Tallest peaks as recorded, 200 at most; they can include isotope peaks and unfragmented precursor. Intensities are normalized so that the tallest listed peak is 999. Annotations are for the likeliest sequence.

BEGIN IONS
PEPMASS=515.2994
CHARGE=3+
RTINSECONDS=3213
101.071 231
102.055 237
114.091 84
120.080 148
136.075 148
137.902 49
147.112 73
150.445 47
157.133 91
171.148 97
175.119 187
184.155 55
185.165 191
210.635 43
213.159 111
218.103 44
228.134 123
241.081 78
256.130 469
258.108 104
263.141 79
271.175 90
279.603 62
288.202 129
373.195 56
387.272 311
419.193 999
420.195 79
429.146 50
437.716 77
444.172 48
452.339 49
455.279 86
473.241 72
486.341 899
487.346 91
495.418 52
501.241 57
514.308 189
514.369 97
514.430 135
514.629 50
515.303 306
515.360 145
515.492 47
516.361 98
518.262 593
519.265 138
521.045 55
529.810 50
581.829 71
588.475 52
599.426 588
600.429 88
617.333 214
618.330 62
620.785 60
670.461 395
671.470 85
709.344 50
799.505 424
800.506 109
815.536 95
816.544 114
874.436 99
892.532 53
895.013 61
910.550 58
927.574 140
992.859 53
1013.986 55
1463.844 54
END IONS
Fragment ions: 175.119 -> y1 | 288.202 -> y2 | 387.272 -> y3 | 486.341 -> y4 | 599.426 -> y5 | 670.461 -> y6 | 799.505 -> y7 | 256.130 -> b2 | 419.193 -> b3 | 518.262 -> b4 | 617.333 -> b5 | 874.436 -> b7 | 271.175 -> y2-NH3 | 455.279 -> y8-H2O 2+ | 114.091 -> a1 | 228.134 -> a2 | 515.303 -> prec 3+ | 185.165 -> IV-CO internal | 213.159 -> IV internal | 258.108 -> QE internal | 263.141 -> YV internal | 101.071 -> imm Q | 102.055 -> imm E | 136.075 -> imm Y | 420.195 -> b3 iso1 | 487.346 -> y4 iso1 | 519.265 -> b4 iso1 | 600.429 -> y5 iso1 | 671.470 -> y6 iso1 | 800.506 -> y7 iso1
Best match: [Acetyl]-VNYVVQEAIVVIR
Estimated confidence: secure
Mods: acetylation on the N-terminus; Elemental formula: C71H118N18O20; Mass error: -0.4 ppm; Share of listed intensity explained: 71%; Bonds covered: 11 of 12; From protein: AP-2 complex subunit beta (AP2B1, P63010); Residues: 403-415; Organism: Homo sapiens; Neutral mass: 1542.876 Da; Order taken from the database: V1-N2

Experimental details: Organism(s): Homo sapiens. Digestion of the proteins employed trypsin. Fragmentation | HCD.